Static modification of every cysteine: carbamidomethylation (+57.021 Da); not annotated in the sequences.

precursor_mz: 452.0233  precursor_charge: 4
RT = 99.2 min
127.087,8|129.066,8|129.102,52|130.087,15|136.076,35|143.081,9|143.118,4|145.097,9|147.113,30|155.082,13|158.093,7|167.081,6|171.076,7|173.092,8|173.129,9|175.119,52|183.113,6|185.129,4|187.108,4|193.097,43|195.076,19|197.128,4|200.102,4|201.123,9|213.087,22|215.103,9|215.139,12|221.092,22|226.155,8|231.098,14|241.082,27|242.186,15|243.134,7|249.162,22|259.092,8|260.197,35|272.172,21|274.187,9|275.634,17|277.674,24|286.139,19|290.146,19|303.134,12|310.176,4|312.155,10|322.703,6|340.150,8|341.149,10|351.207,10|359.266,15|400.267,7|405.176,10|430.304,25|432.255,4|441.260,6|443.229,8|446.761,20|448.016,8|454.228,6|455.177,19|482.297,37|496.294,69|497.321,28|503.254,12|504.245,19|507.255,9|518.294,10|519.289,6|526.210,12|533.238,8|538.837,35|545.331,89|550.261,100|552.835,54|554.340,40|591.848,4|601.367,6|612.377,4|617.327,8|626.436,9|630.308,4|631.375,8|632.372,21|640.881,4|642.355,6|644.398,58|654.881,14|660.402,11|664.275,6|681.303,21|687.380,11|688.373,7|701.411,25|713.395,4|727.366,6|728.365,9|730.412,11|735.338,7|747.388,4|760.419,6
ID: RTPLRPGGGVIFGPKPR
Estimated probability: 0.99
Monoisotopic mass: 1804.0584 Da; Explained intensity: 24%; Backbone bonds with an ion: 8 of 16; Termini: one end was not made by the enzyme
Marked peaks: 158.093 = y1-NH3+, 175.119 = y1+, 249.162 = y4++, 272.172 = y2+, 277.674 = y5++, 351.207 = y6++, 400.267 = y3+, 446.761 = b9++, 496.294 = b10++, 497.321 = y4+, 552.835 = b11++, 554.340 = y5+, 654.881 = b13++, 701.411 = y6+

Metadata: Digestion of the proteins employed trypsin. These are HCD spectra acquired on Q Exactive.